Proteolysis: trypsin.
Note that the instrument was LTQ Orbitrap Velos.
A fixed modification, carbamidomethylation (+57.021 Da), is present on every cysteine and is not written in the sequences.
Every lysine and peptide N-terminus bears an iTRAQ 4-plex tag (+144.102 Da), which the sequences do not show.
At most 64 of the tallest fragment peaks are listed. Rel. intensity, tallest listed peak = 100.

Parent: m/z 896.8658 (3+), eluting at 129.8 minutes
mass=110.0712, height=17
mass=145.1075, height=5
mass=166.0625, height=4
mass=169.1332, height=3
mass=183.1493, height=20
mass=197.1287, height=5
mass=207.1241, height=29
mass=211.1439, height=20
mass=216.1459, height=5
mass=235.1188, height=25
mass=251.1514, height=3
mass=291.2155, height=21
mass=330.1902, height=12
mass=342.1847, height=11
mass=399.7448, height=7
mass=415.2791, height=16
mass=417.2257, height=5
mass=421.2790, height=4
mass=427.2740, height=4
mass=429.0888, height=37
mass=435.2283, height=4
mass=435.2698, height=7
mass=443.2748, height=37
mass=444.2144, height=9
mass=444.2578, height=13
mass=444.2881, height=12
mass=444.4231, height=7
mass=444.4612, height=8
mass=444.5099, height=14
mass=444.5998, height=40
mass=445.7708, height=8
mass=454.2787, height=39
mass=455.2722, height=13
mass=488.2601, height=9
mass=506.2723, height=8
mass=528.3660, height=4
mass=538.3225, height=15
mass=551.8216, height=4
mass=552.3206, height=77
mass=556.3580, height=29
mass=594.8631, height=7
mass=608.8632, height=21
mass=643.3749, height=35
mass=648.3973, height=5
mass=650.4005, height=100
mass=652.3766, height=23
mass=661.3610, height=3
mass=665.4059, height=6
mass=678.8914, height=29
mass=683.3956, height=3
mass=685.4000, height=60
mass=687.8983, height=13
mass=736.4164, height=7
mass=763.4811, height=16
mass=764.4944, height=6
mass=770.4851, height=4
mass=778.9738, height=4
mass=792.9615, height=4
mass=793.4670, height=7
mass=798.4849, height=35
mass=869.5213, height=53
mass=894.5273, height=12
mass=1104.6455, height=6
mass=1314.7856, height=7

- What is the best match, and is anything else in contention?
  ANLLEIAPHLSAPLPIMLPVYK (99%)

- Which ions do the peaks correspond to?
  y1 (291.2155), y2 (454.2787), y4 (650.4005), y5 (763.4811), y6 (894.5273), y10 (1314.7856), b1 (216.1459), b2 (330.1902), b3 (443.2748), b4 (556.3580), b5 (685.4000), b6 (798.4849), b7 (869.5213), b9^2+ (552.3206), b10^2+ (608.8632), b11^2+ (652.3766), b12^2+ (687.8983), b13^2+ (736.4164), b14^2+ (792.9615), b11-H2O^2+ (643.3749), b12-H2O^2+ (678.8914), a3 (415.2791), a4 (528.3660), a6 (770.4851), internal PV-CO (169.1332), internal PL-CO (183.1493), internal PV (197.1287), internal PH-CO (207.1241), internal PL (211.1439), internal PH (235.1188), internal HL (251.1514), internal PIM (342.1847), internal PLPI (421.2790), internal PHLS (435.2283), internal LPIM (455.2722), internal PHLSA (506.2723), internal PLPIML (665.4059), imm(H) (110.0712), whole tag (145.1075), y5 iso1 (764.4944), b14^2+ iso1 (793.4670)

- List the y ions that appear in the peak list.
  y1, y2, y4, y5, y6 and y10.

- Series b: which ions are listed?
  b1, b2, b3, b4, b5, b6, b7, b9, b10, b11, b12, b13 and b14.

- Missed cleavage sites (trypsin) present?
  None.

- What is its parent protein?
  Glycerol-3-phosphate dehydrogenase, mitochondrial (GPD2, P43304), residues 145 to 166.